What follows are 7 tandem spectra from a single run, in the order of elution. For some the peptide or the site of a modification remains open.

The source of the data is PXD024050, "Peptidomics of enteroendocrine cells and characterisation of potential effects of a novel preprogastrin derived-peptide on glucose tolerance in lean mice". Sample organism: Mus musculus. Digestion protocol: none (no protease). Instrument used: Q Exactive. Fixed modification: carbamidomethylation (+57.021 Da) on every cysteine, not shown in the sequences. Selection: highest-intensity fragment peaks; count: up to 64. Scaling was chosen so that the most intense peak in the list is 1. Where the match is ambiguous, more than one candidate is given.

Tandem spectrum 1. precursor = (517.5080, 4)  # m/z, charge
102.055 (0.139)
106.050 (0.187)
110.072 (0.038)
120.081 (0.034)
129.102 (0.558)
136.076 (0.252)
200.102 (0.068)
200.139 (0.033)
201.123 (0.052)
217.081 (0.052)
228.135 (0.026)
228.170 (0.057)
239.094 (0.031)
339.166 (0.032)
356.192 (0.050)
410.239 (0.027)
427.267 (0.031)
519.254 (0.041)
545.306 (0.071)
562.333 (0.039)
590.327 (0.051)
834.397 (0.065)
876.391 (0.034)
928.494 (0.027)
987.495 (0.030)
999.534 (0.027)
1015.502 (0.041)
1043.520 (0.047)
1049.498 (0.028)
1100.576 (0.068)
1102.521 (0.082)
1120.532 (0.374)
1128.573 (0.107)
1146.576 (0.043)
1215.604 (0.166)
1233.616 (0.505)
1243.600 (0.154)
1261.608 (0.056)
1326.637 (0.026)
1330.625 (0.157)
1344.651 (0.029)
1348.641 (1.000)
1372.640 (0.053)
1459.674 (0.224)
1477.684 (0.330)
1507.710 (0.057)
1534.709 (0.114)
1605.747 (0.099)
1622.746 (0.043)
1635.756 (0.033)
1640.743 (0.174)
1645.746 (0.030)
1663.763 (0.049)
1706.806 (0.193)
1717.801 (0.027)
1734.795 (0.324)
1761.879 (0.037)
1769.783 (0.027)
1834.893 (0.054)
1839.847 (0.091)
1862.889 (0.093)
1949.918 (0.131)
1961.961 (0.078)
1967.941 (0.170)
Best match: VKAQYEDIANRSRTEAES
Certainty: firm, 99%
Competing matches: n/a
Matched peaks: 106.050 is y1 | 1049.498 is y9 | 1120.532 is y10 | 1233.616 is y11 | 1348.641 is y12 | 1477.684 is y13 | 1640.743 is y14 | 1839.847 is y16 | 1967.941 is y17 | 228.170 is b2 | 427.267 is b4 | 590.327 is b5 | 834.397 is b7 | 1761.879 is b15 | 1961.961 is b17 | 217.081 is y2-H2O | 1102.521 is y10-H2O | 1215.604 is y11-H2O | 1330.625 is y12-H2O | 1459.674 is y13-H2O | 1622.746 is y14-H2O | 876.391 is y15-NH3++ | 1949.918 is y17-H2O | 410.239 is b4-NH3 | 562.333 is a5 | 200.102 is int(AQ) | 200.139 is int(KA) | 102.055 is E immonium | 136.076 is Y immonium

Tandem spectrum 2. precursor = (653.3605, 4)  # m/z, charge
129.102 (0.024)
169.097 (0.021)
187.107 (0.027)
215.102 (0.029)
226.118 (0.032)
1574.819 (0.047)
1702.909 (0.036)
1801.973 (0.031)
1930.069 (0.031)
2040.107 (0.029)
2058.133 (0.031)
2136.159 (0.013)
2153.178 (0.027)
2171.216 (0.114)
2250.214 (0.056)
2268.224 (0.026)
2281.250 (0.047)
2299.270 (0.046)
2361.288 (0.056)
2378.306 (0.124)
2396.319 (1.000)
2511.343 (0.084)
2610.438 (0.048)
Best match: VDPQIQKVKSQEREQIKSLNDK
Certainty: good, 90%
Competing matches: n/a
Matched peaks: 1574.819 is y13 | 1702.909 is y14 | 1801.973 is y15 | 1930.069 is y16 | 2058.133 is y17 | 2171.216 is y18 | 2299.270 is y19 | 2396.319 is y20 | 2511.343 is y21 | 215.102 is b2 | 129.102 is y1-H2O | 2040.107 is y17-H2O | 2281.250 is y19-H2O | 2378.306 is y20-H2O | 187.107 is a2 | 226.118 is int(PQ)

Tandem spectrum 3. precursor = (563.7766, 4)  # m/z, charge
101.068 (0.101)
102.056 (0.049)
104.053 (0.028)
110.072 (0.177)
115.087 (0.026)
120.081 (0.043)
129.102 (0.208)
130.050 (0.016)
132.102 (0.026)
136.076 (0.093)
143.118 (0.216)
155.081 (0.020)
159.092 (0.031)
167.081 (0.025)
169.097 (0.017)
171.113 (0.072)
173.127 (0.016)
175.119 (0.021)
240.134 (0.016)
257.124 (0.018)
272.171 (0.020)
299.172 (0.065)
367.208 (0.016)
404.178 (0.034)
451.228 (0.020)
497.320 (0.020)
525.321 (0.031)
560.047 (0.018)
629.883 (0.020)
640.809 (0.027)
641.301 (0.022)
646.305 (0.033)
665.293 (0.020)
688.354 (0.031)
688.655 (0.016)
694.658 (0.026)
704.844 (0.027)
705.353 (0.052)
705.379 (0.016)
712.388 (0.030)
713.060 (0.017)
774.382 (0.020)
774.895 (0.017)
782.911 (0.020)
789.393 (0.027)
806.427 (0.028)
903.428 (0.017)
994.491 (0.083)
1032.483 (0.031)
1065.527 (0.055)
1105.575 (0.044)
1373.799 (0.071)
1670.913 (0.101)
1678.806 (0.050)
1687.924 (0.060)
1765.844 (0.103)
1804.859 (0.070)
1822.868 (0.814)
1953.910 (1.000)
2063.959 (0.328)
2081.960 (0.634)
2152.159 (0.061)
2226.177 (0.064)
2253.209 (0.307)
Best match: GLQMGSNRGASQAGMTGYGRPR
Certainty: firm, 99%
Competing matches: n/a
Matched peaks: 175.119 is y1 | 272.171 is y2 | 705.379 is y6 | 806.427 is y7 | 994.491 is y9 | 1065.527 is y10 | 640.809 is y12++ | 704.844 is y14++ | 1678.806 is y16 | 1765.844 is y17 | 1822.868 is y18 | 1953.910 is y19 | 2081.960 is y20 | 694.658 is y20+++ | 171.113 is b2 | 299.172 is b3 | 688.354 is y6-NH3 | 789.393 is y7-NH3 | 774.382 is y15-NH3++ | 1804.859 is y18-H2O | 903.428 is y18-NH3++ | 2063.959 is y20-H2O | 1032.483 is y20-H2O++ | 143.118 is a2 | 257.124 is int(QAG) | 104.053 is M immonium | 136.076 is Y immonium

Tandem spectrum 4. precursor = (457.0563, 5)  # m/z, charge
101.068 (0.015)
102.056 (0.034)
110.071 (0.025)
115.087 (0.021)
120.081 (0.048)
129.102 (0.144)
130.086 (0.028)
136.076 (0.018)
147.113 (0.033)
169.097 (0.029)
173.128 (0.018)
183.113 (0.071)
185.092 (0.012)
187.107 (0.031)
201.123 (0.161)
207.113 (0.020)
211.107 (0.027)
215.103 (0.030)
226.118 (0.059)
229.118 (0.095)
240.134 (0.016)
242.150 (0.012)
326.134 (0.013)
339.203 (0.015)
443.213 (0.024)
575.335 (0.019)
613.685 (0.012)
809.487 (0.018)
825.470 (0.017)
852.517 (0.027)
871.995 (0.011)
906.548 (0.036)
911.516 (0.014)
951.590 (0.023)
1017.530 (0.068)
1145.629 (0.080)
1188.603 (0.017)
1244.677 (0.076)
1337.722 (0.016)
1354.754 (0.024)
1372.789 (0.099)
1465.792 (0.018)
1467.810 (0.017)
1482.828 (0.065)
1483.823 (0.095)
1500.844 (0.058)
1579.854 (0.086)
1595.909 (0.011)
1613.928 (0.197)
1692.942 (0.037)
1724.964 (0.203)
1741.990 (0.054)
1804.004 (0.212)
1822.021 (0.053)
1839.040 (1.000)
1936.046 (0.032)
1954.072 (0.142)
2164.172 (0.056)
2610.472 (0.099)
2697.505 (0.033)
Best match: VEVDPQIQKVKSQEREQIK
Certainty: firm, 99%
Competing matches: n/a
Matched peaks: 147.113 is y1 | 1017.530 is y8 | 1145.629 is y9 | 1372.789 is y11 | 1500.844 is y12 | 1613.928 is y13 | 1741.990 is y14 | 1839.040 is y15 | 613.685 is y15+++ | 1954.072 is y16 | 229.118 is b2 | 443.213 is b4 | 129.102 is y1-H2O | 130.086 is y1-NH3 | 1482.828 is y12-H2O | 1483.823 is y12-NH3 | 1595.909 is y13-H2O | 1724.964 is y14-NH3 | 1822.021 is y15-NH3 | 911.516 is y15-NH3++ | 1936.046 is y16-H2O | 2164.172 is y18-H2O | 211.107 is b2-H2O | 201.123 is a2 | 187.107 is int(VD-CO) | 215.103 is int(VD) | 226.118 is int(PQ) | 242.150 is int(QI) | 339.203 is int(PQI) | 102.056 is E immonium

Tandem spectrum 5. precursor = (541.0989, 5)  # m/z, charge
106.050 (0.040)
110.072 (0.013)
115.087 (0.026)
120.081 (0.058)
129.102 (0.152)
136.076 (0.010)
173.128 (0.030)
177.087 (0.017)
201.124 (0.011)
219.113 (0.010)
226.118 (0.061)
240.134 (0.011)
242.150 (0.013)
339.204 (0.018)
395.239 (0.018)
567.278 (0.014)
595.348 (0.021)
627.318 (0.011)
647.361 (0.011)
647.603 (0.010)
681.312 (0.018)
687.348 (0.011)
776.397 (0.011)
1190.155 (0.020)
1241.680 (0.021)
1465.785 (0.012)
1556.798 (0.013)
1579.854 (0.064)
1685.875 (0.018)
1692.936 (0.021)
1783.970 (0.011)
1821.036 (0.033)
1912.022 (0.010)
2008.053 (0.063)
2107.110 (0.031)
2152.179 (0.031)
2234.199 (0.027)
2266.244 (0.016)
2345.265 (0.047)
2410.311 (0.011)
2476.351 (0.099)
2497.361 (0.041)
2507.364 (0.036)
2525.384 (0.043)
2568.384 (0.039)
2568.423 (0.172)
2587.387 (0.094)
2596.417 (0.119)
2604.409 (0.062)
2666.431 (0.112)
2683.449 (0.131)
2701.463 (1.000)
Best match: PQIQKVKSQEREQIKSLNDKFAS
Certainty: firm, 99%
Competing matches: n/a
Matched peaks: 106.050 is y1 | 177.087 is y2 | 567.278 is y5 | 627.318 is y16+++ | 2008.053 is y17 | 2107.110 is y18 | 2476.351 is y21 | 2604.409 is y22 | 226.118 is b2 | 339.204 is b3 | 1579.854 is b13 | 1692.936 is b14 | 1821.036 is b15 | 2525.384 is b21 | 2596.417 is b22 | 776.397 is y7-H2O | 2345.265 is y20-H2O | 2587.387 is y22-NH3 | 2507.364 is b21-H2O | 2568.423 is a22 | 2701.463 is precursor | 120.081 is F immonium

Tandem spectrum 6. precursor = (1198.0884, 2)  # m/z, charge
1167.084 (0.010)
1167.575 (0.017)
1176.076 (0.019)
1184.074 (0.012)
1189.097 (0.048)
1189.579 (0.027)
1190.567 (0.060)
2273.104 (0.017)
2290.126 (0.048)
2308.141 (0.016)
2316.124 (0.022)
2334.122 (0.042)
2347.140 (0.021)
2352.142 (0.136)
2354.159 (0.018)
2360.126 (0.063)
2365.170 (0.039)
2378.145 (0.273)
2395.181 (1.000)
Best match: MGSNRGASQAGMTGYGRPRQIIS
Certainty: tentative, 60%
Competing matches: n/a
Matched peaks: 2290.126 is b22 | 2273.104 is b22-NH3 | 1189.097 is precursor-H2O++ | 1189.579 is precursor-NH3++ | 2395.181 is precursor

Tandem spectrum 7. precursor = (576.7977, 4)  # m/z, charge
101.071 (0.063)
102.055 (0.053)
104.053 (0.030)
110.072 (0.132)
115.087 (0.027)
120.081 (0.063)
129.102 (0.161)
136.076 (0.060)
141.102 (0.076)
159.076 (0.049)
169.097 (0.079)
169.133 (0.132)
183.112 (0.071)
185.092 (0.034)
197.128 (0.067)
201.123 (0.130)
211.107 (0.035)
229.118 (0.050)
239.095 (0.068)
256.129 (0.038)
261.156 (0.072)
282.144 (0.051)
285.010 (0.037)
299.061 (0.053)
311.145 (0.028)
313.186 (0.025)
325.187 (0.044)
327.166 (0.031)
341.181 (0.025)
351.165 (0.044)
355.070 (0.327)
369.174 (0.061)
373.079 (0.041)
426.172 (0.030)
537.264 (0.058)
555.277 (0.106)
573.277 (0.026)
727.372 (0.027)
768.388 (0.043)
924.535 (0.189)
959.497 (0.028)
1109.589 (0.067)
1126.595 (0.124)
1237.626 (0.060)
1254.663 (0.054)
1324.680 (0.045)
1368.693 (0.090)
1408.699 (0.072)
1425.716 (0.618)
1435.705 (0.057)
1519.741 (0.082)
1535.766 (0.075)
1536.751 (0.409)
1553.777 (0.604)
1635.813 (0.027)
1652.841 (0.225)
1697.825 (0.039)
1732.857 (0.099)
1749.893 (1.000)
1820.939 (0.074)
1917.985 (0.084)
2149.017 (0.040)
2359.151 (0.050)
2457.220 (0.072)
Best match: EVASPAPVQGNQSDIHELRRT
Certainty: firm, 99%
Competing matches: n/a
Matched peaks: 924.535 is y7 | 1126.595 is y9 | 1254.663 is y10 | 1368.693 is y11 | 1425.716 is y12 | 1553.777 is y13 | 1652.841 is y14 | 1749.893 is y15 | 1820.939 is y16 | 1917.985 is y17 | 959.497 is y17++ | 229.118 is b2 | 555.277 is b6 | 1237.626 is y10-NH3 | 1408.699 is y12-NH3 | 1535.766 is y13-H2O | 1536.751 is y13-NH3 | 768.388 is y13-H2O++ | 1635.813 is y14-NH3 | 1732.857 is y15-NH3 | 211.107 is b2-H2O | 282.144 is b3-H2O | 369.174 is b4-H2O | 537.264 is b6-H2O | 102.055 is a1 | 201.123 is a2 | 141.102 is int(PA-CO) | 159.076 is int(AS) | 169.097 is int(PA) | 169.133 is int(PV-CO) | 185.092 is int(SP) | 197.128 is int(PV) | 256.129 is int(ASP) | 325.187 is int(PVQ) | 327.166 is int(ASPA) | 101.071 is Q immonium | 110.072 is H immonium